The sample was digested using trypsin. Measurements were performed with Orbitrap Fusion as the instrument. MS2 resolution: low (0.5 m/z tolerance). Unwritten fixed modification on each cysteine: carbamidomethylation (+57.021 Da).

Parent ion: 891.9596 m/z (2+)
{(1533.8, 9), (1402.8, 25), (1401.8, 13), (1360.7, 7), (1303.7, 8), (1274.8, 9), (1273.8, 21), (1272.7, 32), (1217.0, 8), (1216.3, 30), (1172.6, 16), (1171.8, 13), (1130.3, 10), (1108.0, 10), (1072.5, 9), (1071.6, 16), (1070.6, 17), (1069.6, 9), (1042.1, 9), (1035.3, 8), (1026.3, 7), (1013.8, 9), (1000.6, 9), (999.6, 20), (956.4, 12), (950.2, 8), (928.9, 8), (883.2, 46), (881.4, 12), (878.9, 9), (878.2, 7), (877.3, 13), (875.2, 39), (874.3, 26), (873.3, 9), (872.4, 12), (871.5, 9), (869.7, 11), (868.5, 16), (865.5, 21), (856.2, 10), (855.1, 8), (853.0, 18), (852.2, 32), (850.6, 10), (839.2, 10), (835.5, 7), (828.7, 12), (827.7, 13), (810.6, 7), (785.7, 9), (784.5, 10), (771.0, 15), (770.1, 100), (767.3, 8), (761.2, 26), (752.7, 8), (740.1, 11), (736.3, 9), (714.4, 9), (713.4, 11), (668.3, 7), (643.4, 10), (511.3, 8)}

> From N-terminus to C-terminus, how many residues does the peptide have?
It contains 16 residues.

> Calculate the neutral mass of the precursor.
1781.905 Da, i.e. (m/z − 1.00728) × 2.

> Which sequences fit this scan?
LMHETTATALAYGIYK
ID confidence: 0.99

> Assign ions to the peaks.
643.4 y(5), 827.7 y(7), 999.6 y(9), 1070.6 y(10), 1171.8 y(11), 1272.7 y(12), 1401.8 y(13), 770.1 y(14)^2, 835.5 y(15)^2, 511.3 b(4), 713.4 b(6), 784.5 b(7), 956.4 b(9), 1069.6 b(10), 1303.7 b(12), 1360.7 b(13), 810.6 y(7)-17, 883.2 parent-18^2, 1000.6 y(9) isotope, 1273.8 y(12) isotope

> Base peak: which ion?
That peak, m/z 770.1, is y(14)^2: the last 14 residues (HETTATALAYGIYK), charge 2+.

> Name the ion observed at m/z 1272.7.
That's y(12) at m/z 1272.7, in other words the last 12 residues (TTATALAYGIYK), charge 1+.

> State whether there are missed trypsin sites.
Missed cleavages: none.

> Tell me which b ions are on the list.
b4, b6, b7, b9, b10, b12 and b13.